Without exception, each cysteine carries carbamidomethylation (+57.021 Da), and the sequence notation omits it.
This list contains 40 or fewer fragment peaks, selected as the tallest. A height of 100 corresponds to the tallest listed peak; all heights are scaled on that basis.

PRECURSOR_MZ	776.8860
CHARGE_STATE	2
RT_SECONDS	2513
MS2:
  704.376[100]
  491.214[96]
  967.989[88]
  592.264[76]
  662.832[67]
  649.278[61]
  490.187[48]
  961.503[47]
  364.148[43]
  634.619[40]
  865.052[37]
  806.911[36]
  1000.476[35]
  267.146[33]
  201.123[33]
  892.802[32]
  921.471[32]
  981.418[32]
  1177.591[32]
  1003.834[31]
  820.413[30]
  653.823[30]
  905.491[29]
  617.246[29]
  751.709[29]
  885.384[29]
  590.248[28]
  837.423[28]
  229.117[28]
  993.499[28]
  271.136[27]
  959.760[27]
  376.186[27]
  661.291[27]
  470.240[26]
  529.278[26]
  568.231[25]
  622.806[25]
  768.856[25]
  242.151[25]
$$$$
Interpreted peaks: y5 (704.376), y8 +GSL (961.503), y10 +DT (1177.591), y11^2 +F (662.832), b2 +VE (229.117), b3 +F (376.186), b4 +D (491.214), b5 +T (592.264), b6 +G (649.278), y11-H2O^2 (653.823), a2 (201.123), internal FDT (364.148)
Candidate: VEFDTGSLTIEWR
Probability correct: 0.99
PTMs: none
Calculated monoisotopic mass: 1551.7569 Da
Precursor error: +0.3 ppm
Matched intensity: 41%
Bond coverage: 6 of 12
Residues whose order the peaks leave open: V1-E2, S7-L8, T9-R13

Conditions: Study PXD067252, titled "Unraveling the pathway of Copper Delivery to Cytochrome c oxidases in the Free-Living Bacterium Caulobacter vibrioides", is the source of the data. The biological material was derived from Caulobacter vibrioides NA1000. Recorded for this sample: strain: NA1000; material: whole cells. Enzymatic digestion was performed using trypsin. Mass spectrometer: timsTOF Pro.